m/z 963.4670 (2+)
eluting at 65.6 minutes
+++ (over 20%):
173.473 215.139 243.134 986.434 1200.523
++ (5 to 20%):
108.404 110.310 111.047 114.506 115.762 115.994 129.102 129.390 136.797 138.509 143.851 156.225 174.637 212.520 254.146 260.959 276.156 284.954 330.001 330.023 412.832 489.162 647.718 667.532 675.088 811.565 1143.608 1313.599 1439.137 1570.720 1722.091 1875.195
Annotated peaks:
- 215.139: a2
- 243.134: b2
- 276.156: y2
- 986.434: y8
- 1200.523: y10
- 1313.599: y11
- 1570.720: y13
Putative IDs:
1. EIIEQLDVTTSEYEKE [0.90]
Modifications: none
Molecular formula: C83H132N18O34
Precursor error: +2.1 ppm
Share of listed intensity explained: 33%
Backbone bonds with an ion: 6 of 15
Observed mass: 1924.919 Da
Order not shown by the fragments: E1-I2, E4-Q5, D7-V8, T9-E14, K15-E16

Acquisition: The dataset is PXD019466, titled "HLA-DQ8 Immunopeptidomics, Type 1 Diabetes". The sample is from Homo sapiens. Sample details: material: B lymphoblastoid cells (EBV-transformed), HLA-DQ8 immunopurified peptides; extract: anti-HLA-DQ immunoaffinity, acid elution. Enzyme: none (no digestion step). Instrument = Orbitrap Fusion.